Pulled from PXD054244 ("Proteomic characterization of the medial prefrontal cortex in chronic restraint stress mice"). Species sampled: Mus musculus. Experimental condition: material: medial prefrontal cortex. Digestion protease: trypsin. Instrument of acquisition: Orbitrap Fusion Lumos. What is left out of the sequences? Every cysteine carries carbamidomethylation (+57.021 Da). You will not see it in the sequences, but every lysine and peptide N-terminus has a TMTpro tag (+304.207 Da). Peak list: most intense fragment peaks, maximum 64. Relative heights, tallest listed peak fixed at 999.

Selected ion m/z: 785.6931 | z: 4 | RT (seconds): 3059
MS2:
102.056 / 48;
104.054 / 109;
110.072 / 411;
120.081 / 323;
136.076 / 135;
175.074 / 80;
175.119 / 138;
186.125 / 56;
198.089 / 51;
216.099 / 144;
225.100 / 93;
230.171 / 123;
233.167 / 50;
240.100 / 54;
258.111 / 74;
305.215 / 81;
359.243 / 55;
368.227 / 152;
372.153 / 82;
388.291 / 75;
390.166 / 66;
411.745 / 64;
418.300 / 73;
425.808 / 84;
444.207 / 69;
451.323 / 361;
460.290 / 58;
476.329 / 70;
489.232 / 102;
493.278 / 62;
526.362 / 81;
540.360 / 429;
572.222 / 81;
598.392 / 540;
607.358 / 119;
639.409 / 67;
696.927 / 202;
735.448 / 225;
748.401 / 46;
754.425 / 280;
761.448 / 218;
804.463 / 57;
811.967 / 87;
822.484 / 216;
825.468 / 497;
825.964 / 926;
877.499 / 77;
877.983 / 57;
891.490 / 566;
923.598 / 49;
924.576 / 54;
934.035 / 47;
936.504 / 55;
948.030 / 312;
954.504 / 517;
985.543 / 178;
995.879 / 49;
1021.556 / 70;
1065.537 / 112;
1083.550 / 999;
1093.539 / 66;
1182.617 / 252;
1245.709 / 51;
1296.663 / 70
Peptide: LKTQPTDEEMLFIYSHFK (99%)
PTMs: only the fixed ones | Elemental formula: C127[13C]21H230N26[15N]6O39S | Precursor mass error: +6.0 ppm | From protein: Acyl-CoA-binding protein (Dbi, P31786) | Protein's organism: Mus musculus | Observed mass: 3138.743 Da
Peaks accounted for: E immonium 102.056; M immonium 104.054; H immonium 110.072; F immonium 120.081; Y immonium 136.076; SH internal 225.100; whole tag 305.215; y3²⁺ 368.227; y4²⁺ 411.745; b1 418.300; b2²⁺ 425.808; y1 451.323; b3²⁺ 476.329; y5²⁺ 493.278; b4²⁺ 540.360; PTDEE internal 572.222; y2 598.392; b6²⁺ 639.409; b7²⁺ 696.927; y3 735.448; b8²⁺ 761.448; y4-H2O 804.463; y4 822.484; b9²⁺ 825.964; b10²⁺ 891.490; b11²⁺ 948.030; y5 985.543; b12²⁺ 1021.556; y7 1245.709